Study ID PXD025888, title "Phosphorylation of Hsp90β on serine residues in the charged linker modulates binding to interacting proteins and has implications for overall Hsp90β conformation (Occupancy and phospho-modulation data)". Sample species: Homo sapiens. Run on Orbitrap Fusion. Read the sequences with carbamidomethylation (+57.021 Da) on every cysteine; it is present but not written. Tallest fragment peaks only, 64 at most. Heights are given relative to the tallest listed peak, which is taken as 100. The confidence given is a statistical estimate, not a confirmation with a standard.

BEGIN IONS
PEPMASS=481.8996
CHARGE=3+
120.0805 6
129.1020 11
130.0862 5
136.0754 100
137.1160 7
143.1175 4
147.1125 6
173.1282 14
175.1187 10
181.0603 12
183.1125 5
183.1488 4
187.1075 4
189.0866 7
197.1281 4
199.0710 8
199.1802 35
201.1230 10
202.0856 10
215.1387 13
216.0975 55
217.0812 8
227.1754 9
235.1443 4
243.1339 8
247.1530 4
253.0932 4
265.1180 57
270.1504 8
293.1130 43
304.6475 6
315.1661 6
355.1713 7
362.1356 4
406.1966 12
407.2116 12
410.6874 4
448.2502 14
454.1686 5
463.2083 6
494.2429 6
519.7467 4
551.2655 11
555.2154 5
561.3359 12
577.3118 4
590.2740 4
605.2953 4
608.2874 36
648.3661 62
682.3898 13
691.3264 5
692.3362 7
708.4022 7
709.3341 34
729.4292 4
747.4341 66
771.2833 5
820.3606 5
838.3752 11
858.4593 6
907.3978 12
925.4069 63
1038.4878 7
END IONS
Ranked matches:
#1 YELISETGGSHDK(+8) 0.99
Calculated mass: 1442.6769 Da; Intensity explained: 68%; Bonds covered: 10 of 12; Precursor neutral mass: 1442.677 Da
Fragment ions: 270.1504 y2 | 407.2116 y3 | 494.2429 y4 | 551.2655 y5 | 608.2874 y6 | 304.6475 y6++ | 709.3341 y7 | 355.1713 y7++ | 838.3752 y8 | 925.4069 y9 | 463.2083 y9++ | 1038.4878 y10 | 519.7467 y10++ | 293.1130 b2 | 406.1966 b3 | 137.1160 y1-H2O | 590.2740 y6-H2O | 691.3264 y7-H2O | 820.3606 y8-H2O | 410.6874 y8-H2O++ | 907.3978 y9-H2O | 265.1180 a2 | 173.1282 internal IS-CO | 183.1125 internal IS-H2O | 189.0866 internal SE-CO | 199.0710 internal SE-H2O | 199.1802 internal LI-CO | 201.1230 internal IS | 202.0856 internal GGS | 215.1387 internal EL-CO | 216.0975 internal TGG | 217.0812 internal SE | 227.1754 internal LI | 243.1339 internal EL | 253.0932 internal HD | 136.0754 immonium Y